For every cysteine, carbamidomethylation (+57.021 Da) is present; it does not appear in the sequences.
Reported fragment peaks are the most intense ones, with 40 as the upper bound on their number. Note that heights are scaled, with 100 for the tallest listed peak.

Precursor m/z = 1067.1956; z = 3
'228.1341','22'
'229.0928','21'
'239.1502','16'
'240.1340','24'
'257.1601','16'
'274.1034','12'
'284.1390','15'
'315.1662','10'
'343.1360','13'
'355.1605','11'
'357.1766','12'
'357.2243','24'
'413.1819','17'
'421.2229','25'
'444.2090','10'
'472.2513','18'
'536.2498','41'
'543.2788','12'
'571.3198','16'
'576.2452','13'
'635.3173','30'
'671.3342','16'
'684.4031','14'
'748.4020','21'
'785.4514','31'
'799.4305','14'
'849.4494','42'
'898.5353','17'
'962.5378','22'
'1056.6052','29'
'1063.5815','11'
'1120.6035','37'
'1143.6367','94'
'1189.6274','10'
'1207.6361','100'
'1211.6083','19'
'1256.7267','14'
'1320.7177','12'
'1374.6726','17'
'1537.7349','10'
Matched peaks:
m/z 421.2229: y3+
m/z 536.2498: y4+
m/z 635.3173: y5+
m/z 748.4020: y6+
m/z 849.4494: y7+
m/z 962.5378: y8+
m/z 1063.5815: y9+
m/z 1120.6035: y10+
m/z 1207.6361: y11+
m/z 1320.7177: y12+
m/z 228.1341: b3+
m/z 357.1766: b4+
m/z 444.2090: b5+
m/z 543.2788: b6+
m/z 671.3342: b7+
m/z 799.4305: b8+
m/z 1211.6083: b11+
m/z 1374.6726: b12+
m/z 1537.7349: b13+
m/z 357.2243: y3-CH4SO+
m/z 472.2513: y4-CH4SO+
m/z 571.3198: y5-CH4SO+
m/z 684.4031: y6-CH4SO+
m/z 785.4514: y7-CH4SO+
m/z 898.5353: y8-CH4SO+
m/z 1056.6052: y10-CH4SO+
m/z 1143.6367: y11-CH4SO+
m/z 1189.6274: y11-H2O+
m/z 1256.7267: y12-CH4SO+
m/z 229.0928: internal-NN
m/z 257.1601: internal-QK
m/z 274.1034: internal-GES
m/z 284.1390: internal-PW
m/z 315.1662: internal-SVQ
m/z 343.1360: internal-NNN
m/z 413.1819: internal-PWE
m/z 576.2452: internal-PWEY
Assignment: AVGESVQKPWEYYNNNISGTLTLVDVM(ox)R
How sure: confident, 99%
Also possible: none found
Mods: oxidation on M27 | Elemental formula: C141H219N37O46S | Precursor mass error: -0.2 ppm | Intensity explained: 94% | Backbone bonds with an ion: 19 of 27

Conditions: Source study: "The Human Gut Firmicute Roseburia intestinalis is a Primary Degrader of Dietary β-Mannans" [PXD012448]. organism=Roseburia intestinalis L1-82. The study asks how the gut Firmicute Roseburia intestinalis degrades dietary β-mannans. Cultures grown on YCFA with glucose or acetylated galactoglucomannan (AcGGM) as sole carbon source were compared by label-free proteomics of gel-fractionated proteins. Sample details: strain: L1-82; genome: PRJNA30005; medium: YCFA with 0.5% glucose; time: mid-exponential phase. Proteins were digested with trypsin. Tandem mass spectra were obtained on Q Exactive by means of HCD fragmentation.